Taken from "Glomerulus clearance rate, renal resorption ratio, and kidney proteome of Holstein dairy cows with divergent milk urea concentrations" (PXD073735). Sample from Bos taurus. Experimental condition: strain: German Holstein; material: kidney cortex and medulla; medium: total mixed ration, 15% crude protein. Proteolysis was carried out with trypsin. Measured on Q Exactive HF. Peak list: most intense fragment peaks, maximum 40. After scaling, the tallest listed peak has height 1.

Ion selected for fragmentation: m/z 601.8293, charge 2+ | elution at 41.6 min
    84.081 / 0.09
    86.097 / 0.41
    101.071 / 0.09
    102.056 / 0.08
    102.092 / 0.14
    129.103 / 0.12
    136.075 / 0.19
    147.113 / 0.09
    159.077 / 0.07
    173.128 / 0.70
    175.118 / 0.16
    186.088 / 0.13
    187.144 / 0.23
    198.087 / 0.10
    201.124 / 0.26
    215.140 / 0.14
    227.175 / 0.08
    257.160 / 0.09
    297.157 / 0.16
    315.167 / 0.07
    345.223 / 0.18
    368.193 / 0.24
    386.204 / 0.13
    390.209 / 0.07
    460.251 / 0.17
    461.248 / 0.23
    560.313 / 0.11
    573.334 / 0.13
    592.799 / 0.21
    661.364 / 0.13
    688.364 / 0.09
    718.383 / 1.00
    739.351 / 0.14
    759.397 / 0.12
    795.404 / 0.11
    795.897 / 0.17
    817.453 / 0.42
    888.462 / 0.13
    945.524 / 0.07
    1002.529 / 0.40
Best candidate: SLGGAVGTVASGAR
Estimated probability: 99%
Next best: none close
Modifications: none
Chemical formula: C49H87N17O18
Calculated monoisotopic mass: 1201.6415 Da
Precursor mass error: +2.1 ppm
Bonds covered: 10 of 13
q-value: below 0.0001
Taxon: Bos taurus
Order not shown by the fragments: S1-L2, S11-A13
Labelled peaks:
    84.081 / 0.09 <?>
    86.097 / 0.41 <immonium L/I>
    101.071 / 0.09 <?>
    102.056 / 0.08 <?>
    102.092 / 0.14 <?>
    129.103 / 0.12 <?>
    136.075 / 0.19 <?>
    147.113 / 0.09 <?>
    159.077 / 0.07 <int. GT>
    173.128 / 0.70 <a2>
    175.118 / 0.16 <y1>
    186.088 / 0.13 <int. GGA>
    187.144 / 0.23 <?>
    198.087 / 0.10 <?>
    201.124 / 0.26 <b2>
    215.140 / 0.14 <?>
    227.175 / 0.08 <?>
    257.160 / 0.09 <?>
    297.157 / 0.16 <b4-H2O>
    315.167 / 0.07 <b4>
    345.223 / 0.18 <?>
    368.193 / 0.24 <b5-H2O>
    386.204 / 0.13 <b5>
    390.209 / 0.07 <y4>
    460.251 / 0.17 <?>
    461.248 / 0.23 <y5>
    560.313 / 0.11 <y6>
    573.334 / 0.13 <?>
    592.799 / 0.21 <?>
    661.364 / 0.13 <y7>
    688.364 / 0.09 <?>
    718.383 / 1.00 <y8>
    739.351 / 0.14 <?>
    759.397 / 0.12 <?>
    795.404 / 0.11 <?>
    795.897 / 0.17 <?>
    817.453 / 0.42 <y9>
    888.462 / 0.13 <?>
    945.524 / 0.07 <y11>
    1002.529 / 0.40 <y12>